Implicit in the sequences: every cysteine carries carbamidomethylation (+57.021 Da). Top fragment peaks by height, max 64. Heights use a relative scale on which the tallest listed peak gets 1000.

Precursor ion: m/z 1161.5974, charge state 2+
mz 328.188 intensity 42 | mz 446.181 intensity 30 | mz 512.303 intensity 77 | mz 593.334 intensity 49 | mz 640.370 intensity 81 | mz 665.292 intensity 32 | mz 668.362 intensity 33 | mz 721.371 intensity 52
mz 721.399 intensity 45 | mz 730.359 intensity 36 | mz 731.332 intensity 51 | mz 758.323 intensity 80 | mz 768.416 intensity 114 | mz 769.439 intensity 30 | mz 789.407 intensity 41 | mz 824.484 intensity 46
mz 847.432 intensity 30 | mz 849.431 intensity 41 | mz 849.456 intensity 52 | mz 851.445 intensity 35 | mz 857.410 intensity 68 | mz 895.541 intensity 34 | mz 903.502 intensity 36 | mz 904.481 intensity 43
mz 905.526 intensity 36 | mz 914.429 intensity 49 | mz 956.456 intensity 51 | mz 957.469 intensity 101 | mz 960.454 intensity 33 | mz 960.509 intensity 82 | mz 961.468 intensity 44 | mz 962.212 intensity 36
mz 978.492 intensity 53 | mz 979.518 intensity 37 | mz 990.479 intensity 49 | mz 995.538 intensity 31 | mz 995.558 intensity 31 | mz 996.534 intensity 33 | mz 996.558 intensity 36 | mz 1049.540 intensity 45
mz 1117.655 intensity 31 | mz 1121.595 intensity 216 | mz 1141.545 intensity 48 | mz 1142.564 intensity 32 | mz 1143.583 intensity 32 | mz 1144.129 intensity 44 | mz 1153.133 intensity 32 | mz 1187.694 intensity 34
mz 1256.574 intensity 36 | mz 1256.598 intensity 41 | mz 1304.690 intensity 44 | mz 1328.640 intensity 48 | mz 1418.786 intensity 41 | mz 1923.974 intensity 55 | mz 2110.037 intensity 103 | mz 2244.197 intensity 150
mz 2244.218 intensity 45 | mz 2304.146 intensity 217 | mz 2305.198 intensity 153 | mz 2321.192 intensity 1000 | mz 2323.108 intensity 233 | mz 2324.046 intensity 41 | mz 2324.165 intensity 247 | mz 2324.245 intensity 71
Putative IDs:
1. VLN[Deamidated]ALQQNIAN[Deamidated]YEQQFGEIK - 50%
2. VLN[Deamidated]ALQQ[Deamidated]NIANYEQQFGEIK - 30%
3. VLN[Deamidated]ALQQN[Deamidated]IANYEQQFGEIK - 5%
4. VLN[Deamidated]ALQQNIANYEQQFGEIK selected as M+1 - 5%
Assigned peaks, assuming the first:
- y5, 593.334
- y6, 721.399
- y7, 849.456
- y8, 978.492
- y9, 1141.545
- y10, 1256.574
- y16, 1923.974
- y18, 2110.037
- b3, 328.188
- b5, 512.303
- b6, 640.370
- b7, 768.416
- b9, 995.558
- y8-NH3, 961.468
- b9 iso1, 996.558

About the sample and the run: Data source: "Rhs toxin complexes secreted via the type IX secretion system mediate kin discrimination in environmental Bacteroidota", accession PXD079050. Species of origin: Chryseobacterium nematophagum. The sample: material: culture supernatant (secreted proteins); genotype: wild type; time: overnight culture; extract: TCA precipitation. Digestion of the proteins employed trypsin. The instrument in this experiment was timsTOF HT.